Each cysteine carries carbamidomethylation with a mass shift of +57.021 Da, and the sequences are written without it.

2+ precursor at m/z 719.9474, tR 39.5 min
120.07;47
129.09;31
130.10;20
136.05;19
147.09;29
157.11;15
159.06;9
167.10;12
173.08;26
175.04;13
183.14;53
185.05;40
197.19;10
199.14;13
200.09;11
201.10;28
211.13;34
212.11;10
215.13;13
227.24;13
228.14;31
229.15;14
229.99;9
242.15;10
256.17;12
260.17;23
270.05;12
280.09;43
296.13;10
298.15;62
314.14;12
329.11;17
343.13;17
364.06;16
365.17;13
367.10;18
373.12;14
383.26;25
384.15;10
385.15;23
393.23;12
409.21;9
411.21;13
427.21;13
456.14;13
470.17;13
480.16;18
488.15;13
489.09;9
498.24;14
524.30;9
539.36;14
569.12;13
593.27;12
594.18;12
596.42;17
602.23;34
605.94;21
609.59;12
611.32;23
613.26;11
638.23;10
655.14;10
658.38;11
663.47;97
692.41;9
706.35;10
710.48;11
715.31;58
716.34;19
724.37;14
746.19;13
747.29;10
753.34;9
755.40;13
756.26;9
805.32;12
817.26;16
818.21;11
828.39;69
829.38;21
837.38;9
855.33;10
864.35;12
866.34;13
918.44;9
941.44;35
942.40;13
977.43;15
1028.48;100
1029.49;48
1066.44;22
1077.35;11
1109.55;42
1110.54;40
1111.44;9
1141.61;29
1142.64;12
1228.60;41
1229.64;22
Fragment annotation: y1 147.09 | y2 260.17 | y3 373.12 | y4 488.15 | y5 602.23 | y6 715.31 | y7 828.39 | y8 941.44 | y9 1028.48 | y10 1141.61 | y11 1228.60 | y12++ 663.47 | b2 211.13 | b3 298.15 | b4 411.21 | b5 498.24 | b6 611.32 | b7 724.37 | b8 837.38 | b10 1066.44 | y1-H2O 129.09 | b3-H2O 280.09 | b4-H2O 393.23 | b5-H2O 480.16 | b6-H2O 593.27 | b7-H2O 706.35 | a2 183.14 | a3 270.05 | a5 or y4-H2O 470.17 | y6 iso1 716.34 | y7 iso1 829.38 | y8 iso1 942.40 | y9 iso1 1029.49 | y10 iso1 1142.64 | y11 iso1 1229.64
Match: LPSISLLLNDILK [almost certain, 99%]
Calculated mass: 1437.8807 Da
Error: -0.3 ppm
Backbone bonds with an ion: 12 of 12
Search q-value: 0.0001
Observed mass: 1437.880 Da
Residues whose order the peaks leave open: none

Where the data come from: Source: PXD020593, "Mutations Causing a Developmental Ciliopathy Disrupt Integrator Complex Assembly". Species listed for the study: Drosophila melanogaster and Homo sapiens. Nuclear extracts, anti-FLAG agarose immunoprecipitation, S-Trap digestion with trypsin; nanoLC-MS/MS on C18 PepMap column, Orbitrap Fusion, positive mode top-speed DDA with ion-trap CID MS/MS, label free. Peptides were produced with trypsin as the protease. The mass spectrometer used for acquisition was Orbitrap Fusion. Fragment masses are of low resolution, good to about 0.5 m/z.